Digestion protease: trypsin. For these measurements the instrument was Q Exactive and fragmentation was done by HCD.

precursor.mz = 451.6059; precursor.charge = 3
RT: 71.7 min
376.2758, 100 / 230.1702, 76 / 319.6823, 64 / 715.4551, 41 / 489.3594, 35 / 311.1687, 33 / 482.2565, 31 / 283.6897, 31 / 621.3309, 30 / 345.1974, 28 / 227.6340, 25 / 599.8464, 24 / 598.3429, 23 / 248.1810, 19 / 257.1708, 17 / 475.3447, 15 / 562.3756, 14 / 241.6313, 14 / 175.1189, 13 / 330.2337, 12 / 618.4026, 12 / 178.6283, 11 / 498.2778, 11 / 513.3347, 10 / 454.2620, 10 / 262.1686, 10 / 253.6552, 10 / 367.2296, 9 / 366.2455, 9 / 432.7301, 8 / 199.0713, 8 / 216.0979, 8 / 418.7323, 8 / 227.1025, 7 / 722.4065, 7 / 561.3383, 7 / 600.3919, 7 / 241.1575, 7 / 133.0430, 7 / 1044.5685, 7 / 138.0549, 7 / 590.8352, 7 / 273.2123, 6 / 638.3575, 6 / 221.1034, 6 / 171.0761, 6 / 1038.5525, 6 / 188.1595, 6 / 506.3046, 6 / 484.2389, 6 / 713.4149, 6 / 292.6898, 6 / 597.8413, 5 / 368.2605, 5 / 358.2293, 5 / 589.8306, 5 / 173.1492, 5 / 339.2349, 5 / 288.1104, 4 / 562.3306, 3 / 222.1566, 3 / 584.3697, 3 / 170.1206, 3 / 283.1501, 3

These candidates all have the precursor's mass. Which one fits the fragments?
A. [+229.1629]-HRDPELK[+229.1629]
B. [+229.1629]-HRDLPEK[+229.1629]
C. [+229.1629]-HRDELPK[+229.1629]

A fits best.

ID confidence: 99%
Peak identities: 376.2758 = y1, 230.1702 = tag ion, 319.6823 = b3++, 715.4551 = y4, 489.3594 = y2, 311.1687 = b3-NH3++, 621.3309 = b3-NH3, 618.4026 = y3, 262.1686 = b2++, 253.6552 = b2-NH3++, 367.2296 = b1, 432.7301 = b5++, 227.1025 = int PE, 600.3919 = y3-H2O, 638.3575 = b3, 506.3046 = b2-NH3, 358.2293 = y4++, 339.2349 = a1